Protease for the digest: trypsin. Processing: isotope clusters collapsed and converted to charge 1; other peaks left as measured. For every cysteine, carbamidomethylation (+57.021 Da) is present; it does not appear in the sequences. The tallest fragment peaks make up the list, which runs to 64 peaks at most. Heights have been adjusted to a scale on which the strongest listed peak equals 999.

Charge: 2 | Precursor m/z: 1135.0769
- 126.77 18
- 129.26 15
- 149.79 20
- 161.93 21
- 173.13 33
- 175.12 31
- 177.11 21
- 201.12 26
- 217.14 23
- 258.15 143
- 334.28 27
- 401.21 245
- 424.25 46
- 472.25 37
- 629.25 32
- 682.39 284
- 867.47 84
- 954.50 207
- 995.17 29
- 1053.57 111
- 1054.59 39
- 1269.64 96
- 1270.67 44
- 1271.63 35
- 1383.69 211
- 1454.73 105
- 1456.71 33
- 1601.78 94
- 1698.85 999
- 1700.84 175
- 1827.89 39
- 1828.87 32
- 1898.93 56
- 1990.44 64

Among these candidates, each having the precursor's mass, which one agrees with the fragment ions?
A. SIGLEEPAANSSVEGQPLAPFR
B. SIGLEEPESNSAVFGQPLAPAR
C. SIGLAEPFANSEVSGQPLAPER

C

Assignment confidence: 0.99
Peak assignments: 173.13: a2, 175.12: y1, 201.12: b2, 258.15: b3, 401.21: y3, 424.25: b5-H2O, 472.25: y4, 682.39: y6, 867.47: y8, 954.50: y9, 1053.57: y10, 1269.64: y12, 1383.69: y13, 1454.73: y14, 1601.78: y15, 1698.85: y16, 1827.89: y17, 1898.93: y18